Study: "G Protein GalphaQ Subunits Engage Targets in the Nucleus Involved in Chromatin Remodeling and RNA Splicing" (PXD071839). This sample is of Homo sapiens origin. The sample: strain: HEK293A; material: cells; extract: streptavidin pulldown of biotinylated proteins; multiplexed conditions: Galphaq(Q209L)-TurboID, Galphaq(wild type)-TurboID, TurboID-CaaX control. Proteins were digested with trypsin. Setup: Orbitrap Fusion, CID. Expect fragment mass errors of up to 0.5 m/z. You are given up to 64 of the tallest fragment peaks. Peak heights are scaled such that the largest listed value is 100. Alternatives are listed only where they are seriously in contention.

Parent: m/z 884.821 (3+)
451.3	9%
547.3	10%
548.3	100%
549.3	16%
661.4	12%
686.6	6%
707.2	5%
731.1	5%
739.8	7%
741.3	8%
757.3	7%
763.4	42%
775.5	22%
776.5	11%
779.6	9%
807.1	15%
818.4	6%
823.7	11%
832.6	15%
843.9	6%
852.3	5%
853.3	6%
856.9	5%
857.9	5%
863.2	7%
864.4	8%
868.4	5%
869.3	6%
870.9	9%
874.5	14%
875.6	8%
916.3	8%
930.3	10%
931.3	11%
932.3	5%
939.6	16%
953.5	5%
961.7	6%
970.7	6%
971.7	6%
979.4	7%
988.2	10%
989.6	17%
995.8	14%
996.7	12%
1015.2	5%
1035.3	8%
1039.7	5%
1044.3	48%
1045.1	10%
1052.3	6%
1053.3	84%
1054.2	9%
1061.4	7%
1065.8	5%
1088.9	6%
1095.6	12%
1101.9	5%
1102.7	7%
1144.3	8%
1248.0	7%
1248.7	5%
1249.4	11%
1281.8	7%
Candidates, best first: {"FSMPSLK(tmtpro)GEGPEVDVNLPK(tmtpro)": "99%"}
PTMs: a TMTpro tag on K7 and a TMTpro tag on K19; Molecular formula: C107[13C]14H196N24[15N]4O35S; Share of listed intensity explained: 61%; Bond coverage: 12 of 18; Protein's organism: Homo sapiens; Residues whose order the peaks leave open: F1-S2, P4-S5, G8-E9, G10-V13
Identified fragments:
  451.3 y1
  548.3 y2
  549.3 y2 isotope
  661.4 y3
  686.6 y10++
  763.4 y16+++
  775.5 y4
  776.5 y4 isotope
  779.6 y12++
  807.1 y17+++
  832.6 b13++
  874.5 y5
  875.6 y5 isotope
  939.6 b15++
  989.6 y6
  995.8 y13++
  1044.3 b17-H2O++
  1052.3 y14++
  1053.3 b17++
  1095.6 b7 or y15++
  1144.3 y16++